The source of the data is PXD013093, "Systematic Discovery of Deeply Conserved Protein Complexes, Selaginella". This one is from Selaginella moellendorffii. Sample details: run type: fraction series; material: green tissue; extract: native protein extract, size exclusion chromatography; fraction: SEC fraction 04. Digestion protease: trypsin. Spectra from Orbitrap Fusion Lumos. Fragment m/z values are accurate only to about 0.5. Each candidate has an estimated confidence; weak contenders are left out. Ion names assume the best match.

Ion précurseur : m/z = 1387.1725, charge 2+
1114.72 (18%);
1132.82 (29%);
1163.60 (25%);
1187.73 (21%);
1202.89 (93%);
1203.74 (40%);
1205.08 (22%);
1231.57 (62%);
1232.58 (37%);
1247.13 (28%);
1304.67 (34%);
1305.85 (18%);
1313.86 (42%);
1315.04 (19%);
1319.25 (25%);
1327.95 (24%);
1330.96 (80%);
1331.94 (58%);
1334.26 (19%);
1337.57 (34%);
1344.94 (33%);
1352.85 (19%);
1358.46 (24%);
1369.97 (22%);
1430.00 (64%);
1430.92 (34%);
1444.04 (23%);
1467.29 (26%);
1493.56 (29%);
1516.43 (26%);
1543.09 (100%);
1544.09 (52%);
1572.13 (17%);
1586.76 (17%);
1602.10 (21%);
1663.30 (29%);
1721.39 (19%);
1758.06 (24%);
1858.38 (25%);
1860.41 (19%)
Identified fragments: [(1114.72, "b(11)-H2O"), (1132.82, "b(11)"), (1202.89, "y(10)"), (1203.74, "y(10) M+1"), (1313.86, "y(11)-NH3"), (1315.04, "y(11)-NH3 M+1"), (1330.96, "y(11)"), (1331.94, "y(11) M+1"), (1344.94, "b(13)"), (1430.00, "y(12)"), (1430.92, "y(12) M+1"), (1444.04, "b(14)"), (1543.09, "y(13)"), (1544.09, "y(13) M+1"), (1572.13, "b(15)")]
Possible sequences:
  LVVADDESSTDVLVQGDDEQIEQLR [90%]
Mods: none; Calculated monoisotopic mass: 2772.3301 Da; Error: +0.1 ppm; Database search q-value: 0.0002; Measured neutral mass: 2772.330 Da; Order taken from the database: L1-D11, G16-R25